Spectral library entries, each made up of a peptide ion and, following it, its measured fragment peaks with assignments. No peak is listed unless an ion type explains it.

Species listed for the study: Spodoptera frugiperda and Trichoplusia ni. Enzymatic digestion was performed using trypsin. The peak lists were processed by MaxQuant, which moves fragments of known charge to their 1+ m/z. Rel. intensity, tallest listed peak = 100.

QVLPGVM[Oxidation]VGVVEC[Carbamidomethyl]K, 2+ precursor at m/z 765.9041
129.1025 18 y1-H2O
130.0865 9 y1-NH3
133.0432 10 imm(C(cam))
147.1129 16 y1
155.0816 20 PG internal
183.1487 15 LP-CO internal
200.1395 100 a2
210.1239 39 b2-H2O
211.1077 12 b2-NH3
211.1443 9 LP internal
228.1344 91 b2
247.1109 5 VM[Oxidation] internal
254.1500 16 PGV internal
289.1327 5 y2-H2O
307.1435 44 y2
323.2079 23 b3-H2O
341.2186 33 b3
401.1858 27 PGVM[Oxidation] internal
403.2010 7 GVM[Oxidation]V internal
418.1739 15 y3-H2O
436.1851 13 y3
500.2549 14 PGVM[Oxidation]V internal
535.2546 18 y4
557.2769 8 PGVM[Oxidation]VG internal
634.3245 5 y5
790.4135 18 y7
873.4495 16 y8-CH4SO
937.4493 12 y8
1029.5380 10 y10-CH4SO
1093.5417 7 y10
1126.5924 56 y11-CH4SO
1190.5913 86 y11
1239.6801 6 y12-CH4SO
How sure: 99%

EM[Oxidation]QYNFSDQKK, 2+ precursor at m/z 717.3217
120.0810 21 imm(F)
129.1024 88 y1-H2O
130.0864 26 y1-NH3
136.0756 27 imm(Y)
147.1128 40 y1
213.0870 32 b2-CH4SO
259.0750 100 b2-H2O
262.1184 12 NF internal
275.2076 26 y2
276.1017 26 M[Oxidation]Q internal
277.0847 33 b2
331.1238 12 SDQ internal
341.1455 13 b3-CH4SO
385.2558 17 y3-H2O
386.2402 26 y3-NH3
387.1325 64 b3-H2O
403.2661 29 y3
405.1420 10 b3
518.2933 18 y4
570.7724 12 y9-NH3++
605.3263 44 y5
752.3939 51 y6
849.4131 21 y7-NH3
866.4398 67 y7
1012.4657 12 y8-NH3
1029.4988 62 y8
1140.5342 39 y9-NH3
1157.5632 19 y9
How sure: 99%

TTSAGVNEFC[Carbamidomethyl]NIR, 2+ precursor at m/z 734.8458
120.0812 19 imm(F)
129.1026 35 GV-CO internal
131.0817 10 SA-CO internal
141.0660 5 SA-H2O internal
157.0974 26 GV internal
159.0766 18 SA internal
175.1077 37 a2
175.1196 29 y1
185.0923 44 b2-H2O
198.0876 8 SAG-H2O internal
203.1028 35 b2
216.0981 33 SAG internal
226.0828 6 NE-H2O internal
228.1340 5 NI internal
244.0932 12 NE internal
272.1241 44 b3-H2O
288.2033 9 y2
315.1663 9 SAGV internal
317.1457 5 TSAG internal
343.1619 10 b4-H2O
385.2199 5 y3-NH3
391.1603 5 NEF internal
400.1828 11 b5-H2O
402.2462 12 y3
545.2496 6 y4-NH3
562.2772 25 y4
709.3456 50 y5
820.3754 9 y6-H2O
838.3878 29 y6
935.4048 12 y7-NH3
952.4303 100 y7
1051.4984 22 y8
1091.4951 6 y9-NH3
1108.5211 68 y9
1179.5587 25 y10
1266.5902 40 y11
How sure: 99%

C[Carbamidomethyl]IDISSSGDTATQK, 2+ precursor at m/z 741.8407
129.1022 5 y1-H2O
130.0862 2 y1-NH3
133.0430 15 a1
147.1126 4 y1
173.0917 1 TA internal
183.1127 5 IS-H2O internal
201.1234 5 IS internal
229.1190 3 ID internal
230.1142 4 TQ internal
246.1268 100 a2
257.1602 3 y2-H2O
258.1441 6 y2-NH3
274.1214 25 b2
275.1711 4 y2
298.1399 2 DIS-H2O internal
316.1510 3 DIS internal
371.1376 5 b3-H2O
376.2185 14 y3
389.1482 55 b3
429.2438 2 y4-H2O
447.2559 6 y4
474.2385 4 a4
502.2343 2 b4
530.2910 2 y5-H2O
548.3032 11 y5
663.3353 2 y6
720.3521 6 y7
807.3821 7 y8
876.3994 2 y9-H2O
894.4136 10 y9
963.4326 5 y10-H2O
981.4465 25 y10
1076.5160 1 y11-H2O
1094.5304 6 y11
1191.5449 3 y12-H2O
1209.5583 13 y12
How sure: 99%